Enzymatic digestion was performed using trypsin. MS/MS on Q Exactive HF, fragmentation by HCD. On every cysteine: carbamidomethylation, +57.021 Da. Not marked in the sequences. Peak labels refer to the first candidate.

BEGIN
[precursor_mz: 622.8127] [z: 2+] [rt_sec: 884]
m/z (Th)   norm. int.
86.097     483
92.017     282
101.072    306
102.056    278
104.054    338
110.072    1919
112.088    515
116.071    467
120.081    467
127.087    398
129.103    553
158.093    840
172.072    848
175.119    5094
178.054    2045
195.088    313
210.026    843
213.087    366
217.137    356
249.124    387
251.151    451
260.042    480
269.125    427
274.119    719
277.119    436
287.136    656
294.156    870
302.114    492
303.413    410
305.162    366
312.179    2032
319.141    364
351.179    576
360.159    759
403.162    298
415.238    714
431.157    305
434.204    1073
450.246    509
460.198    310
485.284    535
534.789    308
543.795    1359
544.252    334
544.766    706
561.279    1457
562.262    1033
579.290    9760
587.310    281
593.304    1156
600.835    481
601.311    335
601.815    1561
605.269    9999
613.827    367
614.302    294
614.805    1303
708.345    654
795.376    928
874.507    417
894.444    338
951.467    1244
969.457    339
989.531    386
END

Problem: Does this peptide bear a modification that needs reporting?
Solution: Yes, the peptide has carbamylation on the N-terminus.

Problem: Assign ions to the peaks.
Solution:
175.119  y1
312.179  y2
110.072  imm H
951.467  y9
795.376  y7
294.156  b2
158.093  y1-NH3
544.766  y10++
708.345  y6
351.179  b3
129.103  a1
112.088  imm R-NH3
450.246  b4
86.097  imm L/I
894.444  y8
614.302  parent-NH3++

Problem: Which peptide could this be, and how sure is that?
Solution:
1. [Carbamyl]-IHGVSPSPDHR [strong, 90%]

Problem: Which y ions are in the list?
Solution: y1, y2, y6, y7, y8, y9 and y10.